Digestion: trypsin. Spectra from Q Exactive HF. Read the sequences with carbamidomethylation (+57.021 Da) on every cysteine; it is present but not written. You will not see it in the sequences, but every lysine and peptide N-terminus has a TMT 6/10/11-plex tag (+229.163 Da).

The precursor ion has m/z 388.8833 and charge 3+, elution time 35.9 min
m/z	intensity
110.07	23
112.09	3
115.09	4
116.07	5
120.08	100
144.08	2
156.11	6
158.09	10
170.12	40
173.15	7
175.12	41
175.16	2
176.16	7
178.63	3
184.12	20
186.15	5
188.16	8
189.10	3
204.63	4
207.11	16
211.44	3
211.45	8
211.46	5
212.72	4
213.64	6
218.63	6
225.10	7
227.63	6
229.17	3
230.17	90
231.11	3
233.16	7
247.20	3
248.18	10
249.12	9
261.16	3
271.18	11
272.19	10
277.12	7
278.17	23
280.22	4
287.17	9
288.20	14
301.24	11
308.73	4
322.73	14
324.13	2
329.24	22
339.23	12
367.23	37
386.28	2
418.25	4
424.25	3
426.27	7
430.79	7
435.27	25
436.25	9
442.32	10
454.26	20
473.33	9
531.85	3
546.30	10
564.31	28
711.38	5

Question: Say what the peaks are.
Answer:
m/z 175.12: y(1)
m/z 288.20: y(2)
m/z 435.27: y(3)
m/z 564.31: y(4)
m/z 711.38: y(5)
m/z 367.23: b(1)
m/z 184.12: b(1)++
m/z 454.26: b(2)
m/z 227.63: b(2)++
m/z 158.09: y(1)-NH3
m/z 271.18: y(2)-NH3
m/z 418.25: y(3)-NH3
m/z 546.30: y(4)-H2O
m/z 436.25: b(2)-H2O
m/z 218.63: b(2)-H2O++
m/z 339.23: a(1)
m/z 426.27: a(2)
m/z 233.16: int FL-CO
m/z 249.12: int FE-CO
m/z 261.16: int FL
m/z 277.12: int FE
m/z 110.07: immonium H
m/z 112.09: immonium R-NH3
m/z 120.08: immonium F
m/z 230.17: tag ion

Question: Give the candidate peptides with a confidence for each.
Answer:
1) HSFEFLR (confidence 99%)

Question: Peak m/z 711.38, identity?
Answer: At m/z 711.38 the ion is y(5), which denotes the last 5 residues (FEFLR), charge 1+.